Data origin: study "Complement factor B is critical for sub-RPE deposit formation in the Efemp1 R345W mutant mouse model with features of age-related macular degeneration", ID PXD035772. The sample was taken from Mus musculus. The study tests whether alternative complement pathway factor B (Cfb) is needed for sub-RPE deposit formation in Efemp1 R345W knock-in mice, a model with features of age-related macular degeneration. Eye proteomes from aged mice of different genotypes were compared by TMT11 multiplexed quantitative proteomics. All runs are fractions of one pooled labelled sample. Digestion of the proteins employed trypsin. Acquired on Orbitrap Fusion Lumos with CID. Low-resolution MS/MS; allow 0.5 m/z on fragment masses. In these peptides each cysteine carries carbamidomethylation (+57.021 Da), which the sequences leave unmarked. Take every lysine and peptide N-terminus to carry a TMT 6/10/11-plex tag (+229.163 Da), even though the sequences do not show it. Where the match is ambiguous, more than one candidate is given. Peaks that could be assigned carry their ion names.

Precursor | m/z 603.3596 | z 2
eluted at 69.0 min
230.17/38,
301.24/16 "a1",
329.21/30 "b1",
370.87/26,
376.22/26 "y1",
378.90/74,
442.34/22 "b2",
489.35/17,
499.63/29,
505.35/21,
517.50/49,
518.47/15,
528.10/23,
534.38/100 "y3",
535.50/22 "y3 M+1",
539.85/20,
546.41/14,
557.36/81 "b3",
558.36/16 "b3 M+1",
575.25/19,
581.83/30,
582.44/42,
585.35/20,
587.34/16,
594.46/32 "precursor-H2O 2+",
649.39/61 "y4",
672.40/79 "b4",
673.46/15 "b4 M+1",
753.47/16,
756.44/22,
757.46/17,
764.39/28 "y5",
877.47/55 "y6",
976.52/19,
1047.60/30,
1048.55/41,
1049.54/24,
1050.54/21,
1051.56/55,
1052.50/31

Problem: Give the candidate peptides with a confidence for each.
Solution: VLDDSAK
How sure: very high

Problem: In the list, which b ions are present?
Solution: b1, b2, b3 and b4.

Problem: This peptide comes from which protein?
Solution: Sarcoplasmic/endoplasmic reticulum calcium ATPase 1 (Atp2a1, Q8R429), residues 577 to 583.